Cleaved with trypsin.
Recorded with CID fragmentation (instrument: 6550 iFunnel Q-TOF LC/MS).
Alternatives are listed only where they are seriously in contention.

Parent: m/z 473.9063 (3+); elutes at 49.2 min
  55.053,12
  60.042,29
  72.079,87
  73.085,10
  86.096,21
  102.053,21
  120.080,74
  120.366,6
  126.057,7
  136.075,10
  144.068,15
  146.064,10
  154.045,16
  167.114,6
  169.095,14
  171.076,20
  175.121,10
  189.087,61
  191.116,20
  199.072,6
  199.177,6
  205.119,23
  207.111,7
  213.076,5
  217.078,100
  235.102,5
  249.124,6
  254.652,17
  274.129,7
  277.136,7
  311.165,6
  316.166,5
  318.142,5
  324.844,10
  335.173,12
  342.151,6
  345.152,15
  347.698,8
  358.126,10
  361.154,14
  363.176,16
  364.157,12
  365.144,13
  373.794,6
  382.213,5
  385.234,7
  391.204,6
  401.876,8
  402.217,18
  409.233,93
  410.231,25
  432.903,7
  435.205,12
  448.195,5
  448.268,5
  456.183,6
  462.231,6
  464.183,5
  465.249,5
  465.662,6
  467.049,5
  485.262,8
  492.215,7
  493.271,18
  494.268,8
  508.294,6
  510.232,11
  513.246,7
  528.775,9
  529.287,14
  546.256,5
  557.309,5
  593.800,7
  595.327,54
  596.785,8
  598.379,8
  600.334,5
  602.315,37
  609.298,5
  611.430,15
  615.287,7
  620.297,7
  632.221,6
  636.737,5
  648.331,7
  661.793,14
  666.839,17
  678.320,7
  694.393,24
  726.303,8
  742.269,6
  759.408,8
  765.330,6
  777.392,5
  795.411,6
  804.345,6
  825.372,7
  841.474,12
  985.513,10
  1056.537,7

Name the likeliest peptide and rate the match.
SEFAGSFVSVPHR
Chance of being right: 99%

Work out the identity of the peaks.
175.121: y1; 409.233: y3; 205.119: y3++; 508.294: y4; 254.652: y4++; 595.327: y5; 694.393: y6; 347.698: y6++; 841.474: y7; 985.513: y9; 493.271: y9++; 1056.537: y10; 528.775: y10++; 602.315: y11++; 401.876: y11+++; 666.839: y12++; 217.078: b2; 364.157: b3; 492.215: b5; 726.303: b7; 825.372: b8; 593.800: y11-NH3++; 199.072: b2-H2O; 189.087: a2; 72.079: immonium V; 102.053: immonium E; 120.080: immonium F